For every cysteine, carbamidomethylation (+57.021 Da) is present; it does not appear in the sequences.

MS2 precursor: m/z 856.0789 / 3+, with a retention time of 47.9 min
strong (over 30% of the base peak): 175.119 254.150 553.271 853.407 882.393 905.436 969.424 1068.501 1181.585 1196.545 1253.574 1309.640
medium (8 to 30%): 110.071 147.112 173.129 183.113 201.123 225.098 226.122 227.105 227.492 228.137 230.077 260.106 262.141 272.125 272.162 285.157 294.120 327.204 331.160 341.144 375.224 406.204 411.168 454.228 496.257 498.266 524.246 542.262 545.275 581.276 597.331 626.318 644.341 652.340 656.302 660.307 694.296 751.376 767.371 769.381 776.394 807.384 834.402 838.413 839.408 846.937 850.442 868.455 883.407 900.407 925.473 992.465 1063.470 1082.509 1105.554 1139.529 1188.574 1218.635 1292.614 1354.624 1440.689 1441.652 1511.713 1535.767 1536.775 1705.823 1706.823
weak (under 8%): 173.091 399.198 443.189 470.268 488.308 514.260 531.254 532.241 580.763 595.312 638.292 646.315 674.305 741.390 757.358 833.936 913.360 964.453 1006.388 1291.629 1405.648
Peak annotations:
  175.119 y1
  285.157 int GGGL
  327.204 int VGGI
  406.204 y4
  524.246 b7-NH3
  553.271 y5
  638.292 b9-NH3
  652.340 y6
  751.376 b10-NH3
  767.371 y7
  850.442 b11-NH3
  882.393 y8
  969.424 y9
  1082.509 y10
  1139.529 y11
  1196.545 y12
  1253.574 y13
  1354.624 y14
  1441.652 y15
Interpretation: NGVGGGVGGIVGGGSSTGGGLSDDVFGSSR
Posterior probability: 0.90
Molecular formula: C104H168N34O42 | Mass error: +3.6 ppm | Share of listed intensity explained: 31% | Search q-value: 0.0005 | Species: Bos taurus | Measured neutral mass: 2565.215 Da

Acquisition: This sample is of Bos taurus origin. Sample details: strain: Holstein; material: rumen epithelium. Digestion protease: trypsin. Instrument = Q Exactive HF; fragmentation = HCD.